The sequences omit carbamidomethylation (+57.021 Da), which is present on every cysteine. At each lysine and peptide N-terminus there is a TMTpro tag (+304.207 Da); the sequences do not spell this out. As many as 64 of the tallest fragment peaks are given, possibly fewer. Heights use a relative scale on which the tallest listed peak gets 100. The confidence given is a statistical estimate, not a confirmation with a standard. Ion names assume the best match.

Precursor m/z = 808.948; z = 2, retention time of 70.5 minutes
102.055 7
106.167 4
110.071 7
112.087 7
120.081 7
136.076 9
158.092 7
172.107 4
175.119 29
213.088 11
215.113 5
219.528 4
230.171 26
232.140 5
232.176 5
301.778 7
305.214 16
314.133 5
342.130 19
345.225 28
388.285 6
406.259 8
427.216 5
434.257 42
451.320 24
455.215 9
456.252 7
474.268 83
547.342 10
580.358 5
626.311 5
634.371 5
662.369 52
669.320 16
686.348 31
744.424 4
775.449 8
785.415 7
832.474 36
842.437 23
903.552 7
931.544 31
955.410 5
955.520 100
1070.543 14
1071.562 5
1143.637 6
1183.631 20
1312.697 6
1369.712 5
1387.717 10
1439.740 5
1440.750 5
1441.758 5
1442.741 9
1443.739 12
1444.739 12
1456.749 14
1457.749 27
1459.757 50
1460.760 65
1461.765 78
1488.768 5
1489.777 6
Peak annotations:
  102.055 E immonium
  112.087 R-NH3 immonium
  158.092 y1-NH3
  175.119 y1
  213.088 int. PD
  215.113 y2-NH3
  232.140 y2
  305.214 tag ion
  342.130 int. PDE
  345.225 y3
  406.259 a1
  434.257 b1
  455.215 int. PDEI
  456.252 y4-H2O
  474.268 y4
  547.342 b2
  634.371 a3
  662.369 b3
  669.320 y6-NH3
  686.348 y6
  775.449 b4
  785.415 y7
  832.474 b5
  842.437 y8
  903.552 a6
  931.544 b6
  955.520 y9
  1070.543 y10
  1183.631 y11
Assignment: EIDIGVPDEIGR
Assignment confidence: high, 99%
Modifications: only the fixed ones; Chemical formula: C64[13C]7H118N16[15N]2O24; Monoisotopic mass: 1615.8742 Da; Matched intensity: 58%; Bond coverage: 10 of 11; Order taken from the database: P7-D8

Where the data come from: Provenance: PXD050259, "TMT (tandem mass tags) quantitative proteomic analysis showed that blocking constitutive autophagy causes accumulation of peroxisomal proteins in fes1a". The sample under study is from Arabidopsis thaliana. The study asks how autophagy contributes to acquired thermotolerance in Arabidopsis lacking the HSP70 co-chaperone FES1a. atg7 and atg7 fes1a seedlings were heat-acclimated, exposed to lethal heat stress and allowed to recover for 24 h, with unstressed seedlings as controls, in three biological replicates. Proteomes were compared by TMT quantitative proteomics. Recorded for this sample: material: seedlings; medium: MS solid medium. For digestion, trypsin was used. Acquisition details: instrument Q Exactive HF, fragmentation HCD.